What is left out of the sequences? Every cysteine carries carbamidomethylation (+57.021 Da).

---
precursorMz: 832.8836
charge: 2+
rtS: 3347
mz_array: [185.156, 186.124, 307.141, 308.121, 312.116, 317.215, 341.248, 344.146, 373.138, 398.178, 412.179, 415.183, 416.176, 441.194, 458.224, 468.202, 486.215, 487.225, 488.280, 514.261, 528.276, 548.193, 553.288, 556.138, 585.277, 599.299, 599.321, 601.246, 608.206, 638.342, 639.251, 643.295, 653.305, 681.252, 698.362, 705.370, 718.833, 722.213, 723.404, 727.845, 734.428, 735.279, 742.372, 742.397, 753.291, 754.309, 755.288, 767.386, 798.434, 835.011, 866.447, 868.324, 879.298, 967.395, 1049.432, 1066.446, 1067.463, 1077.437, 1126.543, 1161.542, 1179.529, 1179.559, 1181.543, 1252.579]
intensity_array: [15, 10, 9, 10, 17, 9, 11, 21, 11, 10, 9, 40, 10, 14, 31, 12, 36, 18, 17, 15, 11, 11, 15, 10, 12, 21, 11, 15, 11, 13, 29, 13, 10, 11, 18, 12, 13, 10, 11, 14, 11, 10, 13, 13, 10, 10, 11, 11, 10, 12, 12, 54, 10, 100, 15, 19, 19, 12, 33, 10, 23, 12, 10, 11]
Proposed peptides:
* DDIAALVVDNGSGMCK - 99%
Mods: only the fixed ones
Chemical formula: C67H113N19O26S2
Calculated monoisotopic mass: 1663.7546 Da
Precursor mass error: -1.1 ppm
From protein: Actin, cytoplasmic 1 (ACTB, P60709)
Species: Homo sapiens
Precursor neutral mass: 1663.753 Da
Peptide ends: one end was not made by the enzyme
Order not shown by the fragments: D1-I3, G11-M14, C15-K16
Assignments:
307.141	y2
344.146	b3
415.183	b4
458.224	a5
468.202	b5-H2O
486.215	b5
599.299	b6
639.251	y6
698.362	b7
735.279	y7-H2O
753.291	y7
868.324	y8
967.395	y9
1049.432	y10-NH3
1066.446	y10
1161.542	y11-H2O
1179.559	y11

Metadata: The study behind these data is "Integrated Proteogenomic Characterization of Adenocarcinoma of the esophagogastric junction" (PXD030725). This sample is of Homo sapiens origin. Sample details: material: esophagogastric junction tissue. Proteins were cut into peptides with trypsin. Instrument of acquisition: autoflex.